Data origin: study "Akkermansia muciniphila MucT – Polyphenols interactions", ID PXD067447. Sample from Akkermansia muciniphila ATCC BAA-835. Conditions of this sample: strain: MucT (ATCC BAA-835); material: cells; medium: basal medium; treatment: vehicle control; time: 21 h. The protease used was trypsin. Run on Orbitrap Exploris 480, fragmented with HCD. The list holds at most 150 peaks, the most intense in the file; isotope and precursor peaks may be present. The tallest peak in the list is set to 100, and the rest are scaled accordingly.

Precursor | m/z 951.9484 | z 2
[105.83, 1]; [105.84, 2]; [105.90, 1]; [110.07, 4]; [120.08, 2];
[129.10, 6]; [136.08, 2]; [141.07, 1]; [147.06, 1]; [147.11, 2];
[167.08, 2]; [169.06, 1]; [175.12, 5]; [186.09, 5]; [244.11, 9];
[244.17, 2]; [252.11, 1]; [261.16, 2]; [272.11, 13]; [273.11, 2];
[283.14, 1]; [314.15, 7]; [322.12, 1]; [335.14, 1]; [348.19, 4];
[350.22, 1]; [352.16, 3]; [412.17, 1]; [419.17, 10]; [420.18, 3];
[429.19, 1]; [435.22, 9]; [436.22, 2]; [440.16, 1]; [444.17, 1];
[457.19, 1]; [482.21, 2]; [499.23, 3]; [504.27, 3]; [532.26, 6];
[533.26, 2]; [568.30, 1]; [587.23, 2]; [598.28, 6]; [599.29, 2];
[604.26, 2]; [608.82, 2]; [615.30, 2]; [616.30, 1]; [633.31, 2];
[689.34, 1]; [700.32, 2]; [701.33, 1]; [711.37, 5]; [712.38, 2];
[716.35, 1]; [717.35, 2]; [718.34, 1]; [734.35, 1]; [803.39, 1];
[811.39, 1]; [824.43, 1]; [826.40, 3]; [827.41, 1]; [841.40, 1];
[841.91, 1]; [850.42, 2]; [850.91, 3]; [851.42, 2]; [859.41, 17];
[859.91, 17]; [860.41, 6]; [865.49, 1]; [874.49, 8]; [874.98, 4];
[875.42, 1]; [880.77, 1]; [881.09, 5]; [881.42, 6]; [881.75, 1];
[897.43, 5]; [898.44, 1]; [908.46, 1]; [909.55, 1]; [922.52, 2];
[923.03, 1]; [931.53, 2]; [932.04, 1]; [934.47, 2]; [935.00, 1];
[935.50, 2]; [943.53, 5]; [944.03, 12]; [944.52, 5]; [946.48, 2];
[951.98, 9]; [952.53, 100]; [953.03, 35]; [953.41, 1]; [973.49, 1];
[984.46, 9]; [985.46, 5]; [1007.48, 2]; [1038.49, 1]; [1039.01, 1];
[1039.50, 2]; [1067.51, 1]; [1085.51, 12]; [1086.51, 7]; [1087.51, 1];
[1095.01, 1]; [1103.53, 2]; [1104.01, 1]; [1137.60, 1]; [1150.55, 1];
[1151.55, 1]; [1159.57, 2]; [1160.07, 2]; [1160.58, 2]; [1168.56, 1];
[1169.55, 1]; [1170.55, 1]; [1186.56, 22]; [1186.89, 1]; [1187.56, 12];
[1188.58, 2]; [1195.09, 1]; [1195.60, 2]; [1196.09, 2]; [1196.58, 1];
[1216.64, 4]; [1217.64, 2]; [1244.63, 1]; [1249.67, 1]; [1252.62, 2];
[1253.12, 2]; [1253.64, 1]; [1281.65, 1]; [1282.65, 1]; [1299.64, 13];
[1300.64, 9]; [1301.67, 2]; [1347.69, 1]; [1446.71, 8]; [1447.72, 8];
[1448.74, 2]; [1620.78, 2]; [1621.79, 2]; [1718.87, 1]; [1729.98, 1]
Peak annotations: y1 147.11 | y2 261.16 | y3 348.19 | y4 435.22 | y5 598.28 | y6 711.37 | y7 826.40 | y8 897.43 | y9 984.46 | y10 1085.51 | y11 1186.56 | y12 1299.64 | y13 1446.71 | y14 1620.78 | y15²⁺ 859.41 | b2 186.09 | b3 283.14 | b4 457.19 | b5 604.26 | b6 717.35 | y1-H2O 129.10 | y10-H2O 1067.51 | y11-H2O 1168.56 | y11-NH3 1169.55 | y12-H2O 1281.65 | y15-H2O²⁺ 850.42 | y15-NH3²⁺ 850.91 | b2-NH3 169.06 | b4-NH3 440.16 | b5-NH3 587.23 | b6-NH3 700.32 | a4 429.19 | int PC[+71.0371]-CO 244.11 | int PC[+71.0371] 272.11 | int C[+71.0371]F 322.12 | int PC[+71.0371]F 419.17 | int PC[+71.0371]FL 532.26 | int PC[+71.0371]FLT 633.31 | int PC[+71.0371]FLTT 734.35 | Imm-F 120.08 | Imm-Y 136.08 | int PC[+71.0371]+i 273.11 | int PC[+71.0371]F+i 420.18 | y4+i 436.22 | int PC[+71.0371]FL+i 533.26 | y6+i 712.38 | y15²⁺+i 859.91 | y15²⁺+2i 860.41 | y9+i 985.46 | y10+i 1086.51 | y11-NH3+i 1170.55 | y11+i 1187.56 | y12-H2O+i 1282.65 | y12+i 1300.64 | y13+i 1447.72 | y14+i 1621.79
Best hit: ANPC[+71.0371]FLTTSADLYSSNK
Match probability: 0.90
PTMs: propionamide on C4 | Formula: C82H127N21O29S | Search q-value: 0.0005 | Protein match: Transketolase (Amuc_0530, B2UNZ8) | Location: 383-399 | Measured neutral mass: 1901.882 Da | Order not fixed by the main ion series: A1-N2